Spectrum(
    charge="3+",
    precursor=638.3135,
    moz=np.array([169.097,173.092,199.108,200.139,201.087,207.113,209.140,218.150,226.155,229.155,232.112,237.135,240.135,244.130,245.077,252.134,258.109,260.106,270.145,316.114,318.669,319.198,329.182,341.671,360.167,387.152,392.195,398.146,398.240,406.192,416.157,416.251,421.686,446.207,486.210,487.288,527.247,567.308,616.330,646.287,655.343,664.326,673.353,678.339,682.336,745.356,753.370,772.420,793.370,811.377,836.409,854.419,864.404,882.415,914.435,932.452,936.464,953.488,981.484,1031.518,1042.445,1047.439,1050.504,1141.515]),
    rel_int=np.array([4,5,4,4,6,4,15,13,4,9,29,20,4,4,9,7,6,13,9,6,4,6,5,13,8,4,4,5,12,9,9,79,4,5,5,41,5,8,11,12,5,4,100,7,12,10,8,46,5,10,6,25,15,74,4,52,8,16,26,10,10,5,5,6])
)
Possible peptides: {"HVKMADEAVC(cam)VGEAPTAK": 0.99}
Modifications: carbamidomethylation on C10 | Monoisotopic mass: 1911.9183 Da | Precursor mass error: +0.2 ppm | Intensity explained: 84% | Protein match: Propionyl-CoA carboxylase alpha chain, mitochondrial (pcca-1, Q19842) | Protein's organism: Caenorhabditis elegans | Precursor neutral mass: 1911.919 Da | Order not shown by the fragments: H1-V2, K3-A5, A17-K18
Identified fragments:
| m/z | ion |
|---|---|
| 169.097 | AP internal |
| 173.092 | TA internal |
| 199.108 | PT internal |
| 200.139 | y(2)-H2O |
| 201.087 | EA internal |
| 209.140 | a(2) |
| 218.150 | y(2) |
| 232.112 | VC(cam)-CO internal |
| 237.135 | b(2) |
| 245.077 | DE internal |
| 252.134 | APT-H2O internal |
| 258.109 | GEA internal |
| 260.106 | VC(cam) internal |
| 270.145 | APT internal |
| 316.114 | ADE internal |
| 319.198 | y(3) |
| 341.671 | b(6)²⁺ |
| 387.152 | ADEA internal |
| 398.240 | y(4)-H2O |
| 406.192 | b(7)²⁺ |
| 416.251 | y(4) |
| 446.207 | KMAD internal |
| 487.288 | y(5) |
| 567.308 | b(5) |
| 616.330 | y(6) |
| 655.343 | y(7)-H2O |
| 664.326 | b(6)-H2O |
| 673.353 | y(7) |
| 682.336 | b(6) |
| 772.420 | y(8) |
| 793.370 | b(7)-H2O |
| 811.377 | b(7) |
| 854.419 | a(8) |
| 864.404 | b(8)-H2O |
| 882.415 | b(8) |
| 914.435 | y(9)-H2O |
| 932.452 | y(9) |
| 953.488 | a(9) |
| 981.484 | b(9) |
| 1031.518 | y(10) |
| 1141.515 | b(10) |

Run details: Origin (species): Caenorhabditis elegans. Sample conditions: strain: syp-4::ha(ie29); gfp::cosa-1(meIs8); genotype: HA-tagged SYP-4, GFP-tagged COSA-1; material: meiotic nuclei from germline; time: young adult (48 hours after L1); medium: peptone-enriched nematode growth medium with E. coli OP50; treatment: bait: anti-HA antibody (SYP-4::HA); extract: anti-HA immunoprecipitation, in-gel digestion. The digest was prepared with chymotrypsin.